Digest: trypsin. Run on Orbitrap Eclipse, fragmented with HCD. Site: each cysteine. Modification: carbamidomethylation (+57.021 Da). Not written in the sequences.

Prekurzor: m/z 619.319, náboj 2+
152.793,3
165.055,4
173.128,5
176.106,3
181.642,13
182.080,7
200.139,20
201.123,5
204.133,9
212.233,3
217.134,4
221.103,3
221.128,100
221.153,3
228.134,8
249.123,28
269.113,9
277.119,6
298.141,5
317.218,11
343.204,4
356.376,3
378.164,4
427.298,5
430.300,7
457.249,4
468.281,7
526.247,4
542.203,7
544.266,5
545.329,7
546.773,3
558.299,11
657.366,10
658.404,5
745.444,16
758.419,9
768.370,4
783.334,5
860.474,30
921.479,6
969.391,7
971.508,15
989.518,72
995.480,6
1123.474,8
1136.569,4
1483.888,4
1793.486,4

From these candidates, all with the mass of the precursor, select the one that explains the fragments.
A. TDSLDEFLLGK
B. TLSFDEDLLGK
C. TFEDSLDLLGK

(C)

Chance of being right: 99%
Fragment assignments:
221.128 → a2
989.518 → y9
860.474 → y8
249.123 → b2
745.444 → y7
971.508 → y9-18
317.218 → y3
204.133 → y2
545.329 → y5
430.300 → y4
277.119 → int(FE)
658.404 → y6
173.128 → int(SL-28)
201.123 → int(SL)
378.164 → b3
1136.569 → y10